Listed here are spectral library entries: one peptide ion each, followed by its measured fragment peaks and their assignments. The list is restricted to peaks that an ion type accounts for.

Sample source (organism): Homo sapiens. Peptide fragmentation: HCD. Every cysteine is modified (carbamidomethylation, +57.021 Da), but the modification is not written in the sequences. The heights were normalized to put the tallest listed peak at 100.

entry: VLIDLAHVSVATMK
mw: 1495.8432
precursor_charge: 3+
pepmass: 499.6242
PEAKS
110.072,17 (immonium H)
129.103,20 (y1-H2O)
130.087,15 (y1-NH3)
147.113,26 (y1)
157.134,5 (internal LA-CO)
185.130,4 (internal LA)
185.166,100 (a2)
199.181,15 (internal LI-CO)
201.124,11 (internal ID-CO)
209.105,7 (internal AH)
209.141,3 (internal HV-CO)
213.161,37 (b2)
227.176,5 (internal LI)
229.119,19 (internal ID)
237.135,6 (internal HV)
278.154,16 (y2)
300.157,6 (internal DLA)
308.173,3 (internal AHV)
322.188,5 (internal LAH)
342.204,23 (internal LID)
379.203,11 (y3)
413.242,4 (internal IDLA)
421.258,3 (internal LAHV)
427.733,3 (y8-H2O²⁺)
436.738,39 (y8²⁺)
450.240,11 (y4)
463.251,2 (y9-H2O²⁺)
472.258,17 (y9²⁺)
528.800,22 (y10²⁺)
549.309,6 (y5)
577.306,6 (y11-H2O²⁺)
586.313,42 (y11²⁺)
618.328,3 (y6-H2O)
633.853,4 (y12-H2O²⁺)
634.351,5 (y12-H2O²⁺ 13C)
636.340,40 (y6)
642.856,67 (y12²⁺)
699.398,21 (y13²⁺)
717.403,3 (y7-H2O)
735.410,39 (y7)
762.452,5 (b7)
854.464,2 (y8-H2O)
872.469,38 (y8)
943.507,22 (y9)
1056.586,5 (y10)
1171.619,9 (y11)
END
Match probability: 0.99

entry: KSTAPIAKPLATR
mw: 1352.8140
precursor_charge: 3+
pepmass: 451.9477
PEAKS
158.093,3 (y1-NH3)
161.093,3 (internal ST-CO)
169.098,2 (internal AP)
171.078,5 (internal ST-H2O)
173.094,1 (internal TA)
175.120,20 (y1)
183.150,27 (internal PI-CO)
189.090,3 (internal ST)
200.141,12 (internal AK)
211.146,12 (internal PI)
216.136,3 (b2)
259.141,2 (y2-NH3)
279.175,11 (y5²⁺)
282.183,13 (internal API)
347.207,15 (y3)
371.195,3 (b4-NH3)
388.223,2 (b4)
410.276,3 (internal PIAK)
460.291,13 (y4)
483.815,16 (y9²⁺)
540.317,3 (y5-NH3)
557.344,100 (y5)
598.363,3 (b6)
613.371,3 (y12²⁺)
669.401,9 (b7)
685.439,10 (y6)
756.481,25 (y7)
869.562,8 (y8)
966.621,11 (y9)
END
Match probability: 0.99

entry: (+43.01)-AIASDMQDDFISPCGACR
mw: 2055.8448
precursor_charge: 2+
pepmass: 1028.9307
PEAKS
120.081,8 (immonium F)
175.119,21 (y1)
200.139,15 (a2)
228.134,49 (b2)
258.092,8 (internal PC)
272.161,14 (internal IAS)
274.104,14 (internal ASD)
299.172,36 (b3)
335.151,9 (y2)
359.121,14 (internal QDD)
368.194,7 (b4-H2O)
387.190,18 (internal IASD)
463.208,14 (y4)
490.163,11 (internal DMQD)
501.231,17 (b5)
720.291,74 (y6)
790.303,18 (y7-NH3)
807.323,100 (y7)
920.404,36 (y8)
1067.487,27 (y9)
END
Match probability: 0.99